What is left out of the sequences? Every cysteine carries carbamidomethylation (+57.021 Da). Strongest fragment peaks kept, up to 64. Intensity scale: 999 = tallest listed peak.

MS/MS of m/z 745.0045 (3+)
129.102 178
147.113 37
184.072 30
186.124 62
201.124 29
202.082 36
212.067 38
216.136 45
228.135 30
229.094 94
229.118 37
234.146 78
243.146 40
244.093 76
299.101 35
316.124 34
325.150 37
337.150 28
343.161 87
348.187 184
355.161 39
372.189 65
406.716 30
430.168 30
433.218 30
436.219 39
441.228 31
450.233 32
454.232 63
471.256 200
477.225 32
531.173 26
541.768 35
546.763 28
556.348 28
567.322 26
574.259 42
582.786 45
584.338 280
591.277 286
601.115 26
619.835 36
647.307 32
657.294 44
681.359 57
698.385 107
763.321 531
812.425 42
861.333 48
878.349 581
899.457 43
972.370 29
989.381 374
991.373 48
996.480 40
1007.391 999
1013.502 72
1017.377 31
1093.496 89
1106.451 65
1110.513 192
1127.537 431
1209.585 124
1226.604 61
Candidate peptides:
* KNEVLNNSNNVEDGDNENSK, probability 99%
Modified residues: none
Monoisotopic mass: 2231.9891 Da
Error: +1.2 ppm
Intensity explained: 89%
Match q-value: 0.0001
From protein: P-type sodium-transporting ATPase4 (ATP4, A0A143ZZK9)
Position in protein: 62-81
Protein's organism: Plasmodium falciparum
Precursor neutral mass: 2231.992 Da
Labelled peaks:
129.102 178 y1-H2O
147.113 37 y1
184.072 30 int. NS-H2O
186.124 62 unknown
201.124 29 int. EV-CO
202.082 36 int. NS
212.067 38 unknown
216.136 45 y2-H2O
228.135 30 int. LN
229.094 94 int. NN
229.118 37 int. EV
234.146 78 y2
243.146 40 b2
244.093 76 int. NE
299.101 35 unknown
316.124 34 int. NNS
325.150 37 int. NEV-H2O
337.150 28 unknown
343.161 87 int. NEV
348.187 184 y3
355.161 39 b3-NH3
372.189 65 b3
406.716 30 b7^2
430.168 30 int. NNSN
433.218 30 unknown
436.219 39 unknown
441.228 31 b8-H2O^2
450.233 32 b8^2
454.232 63 b4-NH3
471.256 200 b4
477.225 32 y4
531.173 26 unknown
541.768 35 unknown
546.763 28 unknown
556.348 28 a5
567.322 26 b5-NH3
574.259 42 unknown
582.786 45 unknown
584.338 280 b5
591.277 286 y5
601.115 26 unknown
619.835 36 unknown
647.307 32 unknown
657.294 44 unknown
681.359 57 b6-NH3
698.385 107 b6
763.321 531 y7
812.425 42 b7
861.333 48 y8-NH3
878.349 581 y8
899.457 43 b8
972.370 29 unknown
989.381 374 y9-H2O
991.373 48 unknown
996.480 40 b9-NH3
1007.391 999 y9
1013.502 72 b9
1017.377 31 unknown
1093.496 89 unknown
1106.451 65 y10
1110.513 192 b10-NH3
1127.537 431 b10
1209.585 124 b11-NH3
1226.604 61 b11

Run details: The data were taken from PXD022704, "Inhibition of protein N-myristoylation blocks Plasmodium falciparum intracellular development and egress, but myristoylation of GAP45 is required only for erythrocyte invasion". The specimen is from Plasmodium falciparum 3D7. The study tests how inhibiting N-myristoyltransferase with IMP-1002 during schizogony affects protein myristoylation in synchronized blood-stage Plasmodium falciparum. Parasites were metabolically labelled with the myristic acid analogue YnMyr for 11 hours (34 to 45 hours post-invasion) in the presence of IMP-1002 or DMSO. Labelled proteins were click-tagged, enriched on neutravidin and quantified label-free, with 3 biological replicates each injected 3 times. Conditions of this sample: strain: 3D7; material: schizont-stage parasites (saponin-lysed infected erythrocytes); treatment: vehicle (DMSO); time: 11 hours labelling, 34 to 45 hours post-invasion; medium: RPMI 1640 with Albumax II; extract: YnMyr-labelled proteins, neutravidin enriched. The digestion used trypsin. The data come from Q Exactive.